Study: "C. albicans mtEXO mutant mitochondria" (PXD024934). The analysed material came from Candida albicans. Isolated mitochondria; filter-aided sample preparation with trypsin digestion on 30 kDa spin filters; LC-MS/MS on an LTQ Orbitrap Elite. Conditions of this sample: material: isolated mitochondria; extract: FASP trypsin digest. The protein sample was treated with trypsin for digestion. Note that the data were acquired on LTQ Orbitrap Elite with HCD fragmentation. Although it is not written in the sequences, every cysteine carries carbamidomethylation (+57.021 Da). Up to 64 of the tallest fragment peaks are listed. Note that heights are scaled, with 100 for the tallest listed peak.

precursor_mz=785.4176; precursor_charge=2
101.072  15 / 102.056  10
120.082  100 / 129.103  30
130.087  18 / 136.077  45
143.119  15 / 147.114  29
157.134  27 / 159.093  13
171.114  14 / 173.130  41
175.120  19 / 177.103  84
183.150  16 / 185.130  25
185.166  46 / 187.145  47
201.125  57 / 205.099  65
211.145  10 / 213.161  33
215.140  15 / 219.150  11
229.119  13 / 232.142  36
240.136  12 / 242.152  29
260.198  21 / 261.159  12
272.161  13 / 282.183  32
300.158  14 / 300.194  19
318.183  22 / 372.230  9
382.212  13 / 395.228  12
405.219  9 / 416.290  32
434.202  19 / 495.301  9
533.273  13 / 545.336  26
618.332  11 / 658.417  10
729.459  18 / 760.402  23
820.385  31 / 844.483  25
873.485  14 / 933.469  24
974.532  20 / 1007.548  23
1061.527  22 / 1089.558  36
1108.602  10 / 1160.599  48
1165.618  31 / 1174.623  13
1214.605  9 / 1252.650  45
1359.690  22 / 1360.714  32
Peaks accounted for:
| m/z | ion |
|---|---|
| 102.06 | imm(E) |
| 120.08 | imm(F) |
| 129.10 | y(1)-H2O |
| 130.09 | y(1)-NH3 |
| 136.08 | imm(Y) |
| 147.11 | y(1) |
| 177.10 | a(2) |
| 205.10 | b(2) |
| 260.20 | y(2) |
| 300.16 | int. DAI |
| 318.18 | b(3) |
| 405.22 | b(4) |
| 416.29 | y(4) |
| 545.34 | y(5) |
| 658.42 | y(6) |
| 729.46 | y(7) |
| 844.48 | y(8) |
| 1007.55 | y(9) |
| 1108.60 | y(10) |
| 1165.62 | y(11) |
| 1252.65 | y(12) |
Likeliest peptide: GFISGTYDAIEGVIK - 0.99
Theoretical neutral mass: 1568.8086 Da | Species: Candida albicans